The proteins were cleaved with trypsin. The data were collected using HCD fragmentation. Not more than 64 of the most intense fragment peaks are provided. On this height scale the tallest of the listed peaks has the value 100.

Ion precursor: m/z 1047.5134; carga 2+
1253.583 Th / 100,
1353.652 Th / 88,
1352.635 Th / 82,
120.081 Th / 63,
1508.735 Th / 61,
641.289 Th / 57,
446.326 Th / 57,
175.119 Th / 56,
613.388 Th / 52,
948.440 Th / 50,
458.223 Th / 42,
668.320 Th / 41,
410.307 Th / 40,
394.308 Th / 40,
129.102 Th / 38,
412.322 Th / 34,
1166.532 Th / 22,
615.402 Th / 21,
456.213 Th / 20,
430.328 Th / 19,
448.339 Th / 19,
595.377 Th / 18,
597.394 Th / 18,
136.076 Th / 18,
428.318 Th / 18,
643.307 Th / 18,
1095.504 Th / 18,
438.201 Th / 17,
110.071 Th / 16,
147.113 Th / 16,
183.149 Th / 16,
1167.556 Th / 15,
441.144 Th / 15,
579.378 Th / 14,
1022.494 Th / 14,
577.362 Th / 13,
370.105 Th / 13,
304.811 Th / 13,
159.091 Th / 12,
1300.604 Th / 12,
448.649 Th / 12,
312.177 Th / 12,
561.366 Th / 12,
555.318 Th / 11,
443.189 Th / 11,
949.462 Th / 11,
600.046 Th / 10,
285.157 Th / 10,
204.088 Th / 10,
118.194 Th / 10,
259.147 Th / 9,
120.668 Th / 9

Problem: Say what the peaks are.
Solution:
Imm-H	110.071
Imm-F	120.081
y1	175.119
internal QGV	285.157
y2	312.177
b4	458.223
b6	643.307
y12-NH3++	668.320
y8	948.440
y9	1095.504
y10	1166.532
y11	1253.583
y12	1352.635
y14	1508.735

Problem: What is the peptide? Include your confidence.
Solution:
- (ac)-LSNTQGVVSAFSTMMSVHR 99%

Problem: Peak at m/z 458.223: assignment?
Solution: The peak at m/z 458.223 is assigned to b4, which represents the first 4 residues (LSNT), charge 1+.

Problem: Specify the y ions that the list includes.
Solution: y1, y2, y8, y9, y10, y11, y12 and y14.

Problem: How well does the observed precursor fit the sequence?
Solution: By calculation the m/z is 1047.5090, which means an error of +4.2 ppm.